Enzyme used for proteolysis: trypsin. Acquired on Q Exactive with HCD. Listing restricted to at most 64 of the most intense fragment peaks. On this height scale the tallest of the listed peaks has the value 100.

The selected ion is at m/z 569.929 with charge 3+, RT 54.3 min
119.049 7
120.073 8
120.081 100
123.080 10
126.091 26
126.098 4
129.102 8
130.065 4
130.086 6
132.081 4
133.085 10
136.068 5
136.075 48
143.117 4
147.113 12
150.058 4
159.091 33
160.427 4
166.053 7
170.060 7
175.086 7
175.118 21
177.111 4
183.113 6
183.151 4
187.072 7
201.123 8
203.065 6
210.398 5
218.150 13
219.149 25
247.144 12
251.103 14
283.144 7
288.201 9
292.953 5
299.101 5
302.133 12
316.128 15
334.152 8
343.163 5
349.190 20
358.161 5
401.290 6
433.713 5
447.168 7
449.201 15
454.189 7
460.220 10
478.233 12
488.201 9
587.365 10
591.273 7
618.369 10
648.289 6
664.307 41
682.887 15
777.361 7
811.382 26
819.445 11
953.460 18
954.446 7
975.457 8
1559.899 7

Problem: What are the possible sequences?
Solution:
1. FVSDVADYFWEMAK (99%)

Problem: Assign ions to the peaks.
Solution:
120.081 immonium F
129.102 y1-18
130.086 y1-17
136.075 immonium Y
147.113 y1
159.091 immonium W
187.072 internal AD
201.123 y2-17
203.065 internal SD
218.150 y2
219.149 a2
247.144 b2
302.133 internal VSD
316.128 internal WE
334.152 internal FW
349.190 y3
447.168 internal WEM
449.201 b4
460.220 y4-18
478.233 y4
664.307 y5
811.382 y6

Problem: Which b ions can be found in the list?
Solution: b2 and b4.

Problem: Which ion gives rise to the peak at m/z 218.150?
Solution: That's y2 at m/z 218.150, in other words the last 2 residues (AK), charge 1+.

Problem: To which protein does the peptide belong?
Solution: GH07914p (BG:DS00941.11, Q961T9), residues 142 to 155.

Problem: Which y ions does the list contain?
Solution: y1, y2, y3, y4, y5 and y6.